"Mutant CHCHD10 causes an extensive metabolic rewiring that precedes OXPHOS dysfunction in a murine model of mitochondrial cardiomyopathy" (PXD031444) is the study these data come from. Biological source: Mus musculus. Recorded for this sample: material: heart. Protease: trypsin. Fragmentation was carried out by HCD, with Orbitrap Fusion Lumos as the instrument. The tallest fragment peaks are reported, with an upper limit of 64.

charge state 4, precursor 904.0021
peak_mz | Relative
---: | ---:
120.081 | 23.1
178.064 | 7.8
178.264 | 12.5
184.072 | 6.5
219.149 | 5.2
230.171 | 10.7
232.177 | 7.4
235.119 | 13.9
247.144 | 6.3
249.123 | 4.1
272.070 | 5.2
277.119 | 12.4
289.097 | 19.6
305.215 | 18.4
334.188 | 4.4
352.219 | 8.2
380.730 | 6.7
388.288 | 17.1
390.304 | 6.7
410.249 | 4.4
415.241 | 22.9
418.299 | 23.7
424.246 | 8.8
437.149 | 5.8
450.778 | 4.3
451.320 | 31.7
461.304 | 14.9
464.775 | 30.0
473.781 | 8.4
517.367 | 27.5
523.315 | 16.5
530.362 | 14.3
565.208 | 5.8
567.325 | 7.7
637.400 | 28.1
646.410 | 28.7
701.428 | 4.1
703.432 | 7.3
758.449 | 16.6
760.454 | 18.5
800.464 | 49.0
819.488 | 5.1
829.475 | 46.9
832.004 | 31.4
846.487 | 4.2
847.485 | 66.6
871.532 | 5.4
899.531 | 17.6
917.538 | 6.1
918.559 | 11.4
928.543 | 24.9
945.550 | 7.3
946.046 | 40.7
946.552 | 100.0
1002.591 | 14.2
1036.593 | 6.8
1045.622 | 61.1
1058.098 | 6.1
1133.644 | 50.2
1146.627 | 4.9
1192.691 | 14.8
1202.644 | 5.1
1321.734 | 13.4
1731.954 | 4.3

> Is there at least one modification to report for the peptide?
Yes. Modification(s): a TMTpro tag on the N-terminus, carbamidomethylation on C11, a TMTpro tag on K18 and a TMTpro tag on K24.

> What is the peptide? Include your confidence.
{"[TMTpro]-LVEGGSVVFEC[Carbamidomethyl]QIGGNPK[TMTpro]PHVYWK[TMTpro]": "99%"}

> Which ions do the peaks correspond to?
120.08 imm(F), 219.15 internal VF-CO, 235.12 internal PH, 247.14 internal VF, 249.12 internal FE-CO, 277.12 internal FE, 289.10 internal C[Carbamidomethyl]Q, 305.22 tag ion, 334.19 internal PHV, 390.30 a1, 418.30 b1, 437.15 internal FEC[Carbamidomethyl], 451.32 y1, 517.37 b2, 530.36 internal PK[TMTpro], 565.21 internal FEC[Carbamidomethyl]Q, 567.33 y6^2, 637.40 y2, 646.41 b3, 701.43 internal GNPK[TMTpro], 703.43 b4, 760.45 b5, 800.46 y3, 819.49 a6, 829.48 b6-H2O, 832.00 y8^2, 847.49 b6, 899.53 y4, 917.54 y10^2, 918.56 a7, 928.54 b7-H2O, 946.05 y11^2, 946.55 b7, 1002.59 y12^2, 1036.59 y5, 1045.62 b8, 1058.10 y13-NH3^2, 1133.64 y6, 1146.63 y14^2, 1192.69 b9, 1202.64 y15-NH3^2, 1321.73 b10

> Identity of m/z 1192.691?
m/z 1192.691 is assigned as b9, that is, the first 9 residues (LVEGGSVVF), charge 1+.

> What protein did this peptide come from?
Titin (Ttn, A2ASS6), residues 1095 to 1118.

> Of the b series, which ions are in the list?
b1, b2, b3, b4, b5, b6, b7, b8, b9 and b10.

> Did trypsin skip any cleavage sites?
No.